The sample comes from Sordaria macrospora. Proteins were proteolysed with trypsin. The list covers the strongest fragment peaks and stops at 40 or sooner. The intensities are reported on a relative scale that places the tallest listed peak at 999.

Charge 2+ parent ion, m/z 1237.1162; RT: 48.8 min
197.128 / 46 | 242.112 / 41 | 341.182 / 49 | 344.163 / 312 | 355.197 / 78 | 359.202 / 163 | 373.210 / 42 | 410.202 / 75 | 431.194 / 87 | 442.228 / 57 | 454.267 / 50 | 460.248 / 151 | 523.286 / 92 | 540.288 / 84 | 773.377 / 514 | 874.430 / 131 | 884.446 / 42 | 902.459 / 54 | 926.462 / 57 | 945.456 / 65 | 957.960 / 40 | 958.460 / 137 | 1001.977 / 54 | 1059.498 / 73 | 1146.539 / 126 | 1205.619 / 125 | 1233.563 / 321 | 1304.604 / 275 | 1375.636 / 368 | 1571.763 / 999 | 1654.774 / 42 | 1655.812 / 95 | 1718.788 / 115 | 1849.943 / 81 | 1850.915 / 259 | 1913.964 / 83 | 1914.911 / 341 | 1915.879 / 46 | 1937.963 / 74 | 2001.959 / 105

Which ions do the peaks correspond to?
359.202 is y3 +PSR, 460.248 is y4 +T, 773.377 is y7 +PSE, 874.430 is y8 +T, 945.456 is y9 +A, 1059.498 is y10 +N, 1146.539 is y11 +S, 1233.563 is y12 +S, 1304.604 is y13 +A, 1375.636 is y14 +A, 1571.763 is y16 +PV, 1718.788 is y17 +M[Oxidation], 1914.911 is y19 +PV, 957.960 is y19++, 2001.959 is y20 +S, 902.459 is b9, 1850.915 is y19-CH4SO, 341.182 is b4-H2O, 454.267 is b5-H2O, 884.446 is b9-H2O, 197.128 is PV internal, 344.163 is PVM[Oxidation] internal, 431.194 is SPVM[Oxidation] internal

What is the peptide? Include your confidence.
  VSATLSPVM[Oxidation]PVAASSNATPSETPSR (99%)

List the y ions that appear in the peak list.
y3, y4, y7, y8, y9, y10, y11, y12, y13, y14, y16, y17, y19 and y20.

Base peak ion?
Assignment for m/z 1571.763: y16, i.e. the last 16 residues (PVAASSNATPSETPSR), charge 1+.

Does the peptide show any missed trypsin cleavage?
Count: 0.